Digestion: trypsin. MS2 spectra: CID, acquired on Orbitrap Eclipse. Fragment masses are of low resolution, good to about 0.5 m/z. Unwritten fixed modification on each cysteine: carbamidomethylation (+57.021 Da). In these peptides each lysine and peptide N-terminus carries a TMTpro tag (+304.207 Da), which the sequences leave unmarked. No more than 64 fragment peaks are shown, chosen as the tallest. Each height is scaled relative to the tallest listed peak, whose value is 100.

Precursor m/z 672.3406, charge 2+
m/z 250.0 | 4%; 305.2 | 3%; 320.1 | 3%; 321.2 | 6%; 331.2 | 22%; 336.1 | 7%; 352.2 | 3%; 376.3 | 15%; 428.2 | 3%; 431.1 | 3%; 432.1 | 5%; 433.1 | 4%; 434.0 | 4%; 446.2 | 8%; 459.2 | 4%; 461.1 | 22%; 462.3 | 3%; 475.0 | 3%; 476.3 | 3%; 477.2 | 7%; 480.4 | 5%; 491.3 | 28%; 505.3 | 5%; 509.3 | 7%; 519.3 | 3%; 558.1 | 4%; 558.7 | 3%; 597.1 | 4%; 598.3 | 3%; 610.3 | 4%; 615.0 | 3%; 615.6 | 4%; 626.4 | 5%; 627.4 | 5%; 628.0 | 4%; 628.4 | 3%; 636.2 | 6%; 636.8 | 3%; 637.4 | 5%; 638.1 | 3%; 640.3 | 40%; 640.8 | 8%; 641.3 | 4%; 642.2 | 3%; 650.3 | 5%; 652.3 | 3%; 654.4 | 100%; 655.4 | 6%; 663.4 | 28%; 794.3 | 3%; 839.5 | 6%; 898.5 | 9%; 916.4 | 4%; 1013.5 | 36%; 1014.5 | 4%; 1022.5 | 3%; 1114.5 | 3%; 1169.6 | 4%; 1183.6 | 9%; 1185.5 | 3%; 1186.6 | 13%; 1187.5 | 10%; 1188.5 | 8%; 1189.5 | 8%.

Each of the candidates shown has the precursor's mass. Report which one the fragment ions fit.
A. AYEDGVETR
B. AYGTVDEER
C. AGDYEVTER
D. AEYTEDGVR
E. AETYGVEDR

Select D (AEYTEDGVR).

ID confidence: 99%
Ion assignments:
- y3, 331.2
- b1, 376.3
- y4-H2O, 428.2
- y4, 446.2
- b2, 505.3
- a3, 640.3
- b3-H2O, 650.3
- precursor-H2O(2+), 663.4
- y7, 839.5
- b5, 898.5
- b6, 1013.5
- b6 isotope, 1014.5
- b8, 1169.6